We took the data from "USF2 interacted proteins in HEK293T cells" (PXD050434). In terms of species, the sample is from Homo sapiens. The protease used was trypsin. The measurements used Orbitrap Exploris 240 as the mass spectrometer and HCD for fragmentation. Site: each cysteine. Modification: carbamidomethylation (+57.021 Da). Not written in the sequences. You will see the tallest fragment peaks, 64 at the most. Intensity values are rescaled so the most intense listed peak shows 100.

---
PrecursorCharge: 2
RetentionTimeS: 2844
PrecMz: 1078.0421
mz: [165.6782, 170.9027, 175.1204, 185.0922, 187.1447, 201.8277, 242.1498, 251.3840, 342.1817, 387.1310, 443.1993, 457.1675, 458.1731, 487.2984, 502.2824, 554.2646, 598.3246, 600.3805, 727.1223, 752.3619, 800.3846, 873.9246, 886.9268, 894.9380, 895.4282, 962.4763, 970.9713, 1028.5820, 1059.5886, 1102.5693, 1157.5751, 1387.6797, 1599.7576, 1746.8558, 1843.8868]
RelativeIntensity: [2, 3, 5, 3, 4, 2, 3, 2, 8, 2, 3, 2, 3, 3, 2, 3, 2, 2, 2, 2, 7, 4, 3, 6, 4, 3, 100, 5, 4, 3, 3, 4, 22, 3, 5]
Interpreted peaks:
- y_17²⁺, 970.9713
- y_14, 1599.7576
- int(PPF), 342.1817
- y_14²⁺, 800.3846
- y_16, 1843.8868
- y_9, 1028.5820
- y_1, 175.1204
- y_12, 1387.6797
- y_15²⁺, 873.9246
- a_2, 187.1447
- y_15, 1746.8558
- int(PPFPD), 554.2646
- int(QI), 242.1498
- y_4, 487.2984
- y_5, 600.3805
Peptide call: TLPPFPDEDDSNNILAQIR
Assignment confidence: 99%
Modified residues: none
Formula: C94H147N25O33
Precursor mass error: +4.8 ppm
Explained intensity: 75%
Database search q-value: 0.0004
Protein: Junction-mediating and -regulatory protein (JMY, Q8N9B5)
Residues the ladder does not order: T1-L2, P6-D7, E8-D10, S11-I14, A16-I18